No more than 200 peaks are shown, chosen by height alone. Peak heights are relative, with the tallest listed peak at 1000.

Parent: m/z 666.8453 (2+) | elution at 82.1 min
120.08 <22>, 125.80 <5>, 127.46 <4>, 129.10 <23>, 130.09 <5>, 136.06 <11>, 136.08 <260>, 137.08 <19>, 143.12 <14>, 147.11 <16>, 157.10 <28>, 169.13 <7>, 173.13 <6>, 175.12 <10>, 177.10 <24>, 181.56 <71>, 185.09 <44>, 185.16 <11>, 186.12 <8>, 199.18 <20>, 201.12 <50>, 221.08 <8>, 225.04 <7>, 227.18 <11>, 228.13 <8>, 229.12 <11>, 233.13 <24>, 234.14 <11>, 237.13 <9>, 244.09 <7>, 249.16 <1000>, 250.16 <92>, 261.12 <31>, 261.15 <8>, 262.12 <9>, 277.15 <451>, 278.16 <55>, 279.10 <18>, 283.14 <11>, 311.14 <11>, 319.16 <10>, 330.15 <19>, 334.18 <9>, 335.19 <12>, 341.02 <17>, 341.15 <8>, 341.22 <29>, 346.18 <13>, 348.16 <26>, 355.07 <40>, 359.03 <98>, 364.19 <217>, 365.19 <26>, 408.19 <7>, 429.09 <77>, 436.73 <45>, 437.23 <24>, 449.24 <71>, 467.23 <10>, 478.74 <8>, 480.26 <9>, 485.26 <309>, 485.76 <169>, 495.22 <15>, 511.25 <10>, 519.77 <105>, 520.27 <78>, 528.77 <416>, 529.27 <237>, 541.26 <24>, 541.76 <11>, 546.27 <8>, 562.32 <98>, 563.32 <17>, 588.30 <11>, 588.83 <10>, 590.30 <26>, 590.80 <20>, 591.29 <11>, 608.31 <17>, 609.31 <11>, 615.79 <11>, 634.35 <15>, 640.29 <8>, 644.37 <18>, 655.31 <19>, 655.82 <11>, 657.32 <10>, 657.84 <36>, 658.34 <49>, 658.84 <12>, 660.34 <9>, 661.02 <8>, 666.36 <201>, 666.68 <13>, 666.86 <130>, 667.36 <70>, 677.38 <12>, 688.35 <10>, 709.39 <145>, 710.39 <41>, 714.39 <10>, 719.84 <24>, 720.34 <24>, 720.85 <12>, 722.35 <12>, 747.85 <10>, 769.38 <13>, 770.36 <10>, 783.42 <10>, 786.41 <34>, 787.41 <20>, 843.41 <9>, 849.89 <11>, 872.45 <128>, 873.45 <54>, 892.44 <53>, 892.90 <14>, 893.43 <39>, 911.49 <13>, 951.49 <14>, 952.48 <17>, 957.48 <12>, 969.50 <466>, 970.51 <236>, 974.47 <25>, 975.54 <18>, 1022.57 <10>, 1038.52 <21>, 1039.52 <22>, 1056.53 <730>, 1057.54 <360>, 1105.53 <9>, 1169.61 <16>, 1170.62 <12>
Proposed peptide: YISPYFINTSK
Match confidence: 0.99
Other candidates: none
PTMs: none
Elemental formula: C64H93N13O18
Calculated mass: 1331.6762 Da
Error: -0.1 ppm
Bonds covered: 10 of 10
Source protein: 60 kDa heat shock protein, mitochondrial (Hspd1, P63038)
Species: Mus musculus
Peptide ends: one end was not made by the enzyme
Matched peaks:
mz,ion
249.16,a2
1056.53,y9
969.50,y8
277.15,b2
528.77,y9^2
1057.54,y9 M+1
485.26,y8^2
136.08,immonium Y
529.27,y9^2 M+1
970.51,y8 M+1
364.19,b3
485.76,y8^2 M+1
709.39,y6
872.45,y7
519.77,y9-H2O^2
562.32,y5
250.16,a2 M+1
520.27,y9-H2O^2 M+1
449.24,y4
278.16,b2 M+1
873.45,y7 M+1
201.12,internal-IS
658.34,prec-NH3^2
436.73,y7^2
185.09,internal-SP
710.39,y6 M+1
657.84,prec-H2O^2
261.12,internal-PY
157.10,internal-SP-CO
365.19,b3 M+1
348.16,internal-SPY
233.13,internal-PY-CO
437.23,y7^2 M+1
129.10,y1-H2O
120.08,immonium F
1039.52,y9-NH3
1038.52,y9-H2O
330.15,internal-SPY-H2O
137.08,immonium Y M+1
563.32,y5 M+1
952.48,y8-NH3
147.11,y1
1169.61,y10
495.22,internal-SPYF
951.49,y8-H2O
346.18,b3-H2O
335.19,y3
1170.62,y10 M+1
658.84,prec-NH3^2 M+1
234.14,y2
311.14,internal-YF
283.14,internal-YF-CO
228.13,internal-IN
408.19,internal-PYF
173.13,internal-IS-CO
130.09,y1-NH3

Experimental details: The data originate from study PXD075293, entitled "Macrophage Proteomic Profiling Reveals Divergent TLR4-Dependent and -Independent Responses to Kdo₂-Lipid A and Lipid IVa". Sample source (organism): Mus musculus. Recorded for this sample: strain: immortalized bone-marrow-derived macrophages (iBMDM); material: cells; genotype: wild type; treatment: Pam3CSK4 priming then transfected Kdo2-lipid A (double stimulation); time: 6 h priming then 24 h transfection. The proteins underwent trypsin digestion. Which instrument and fragmentation? LTQ Orbitrap Elite and HCD.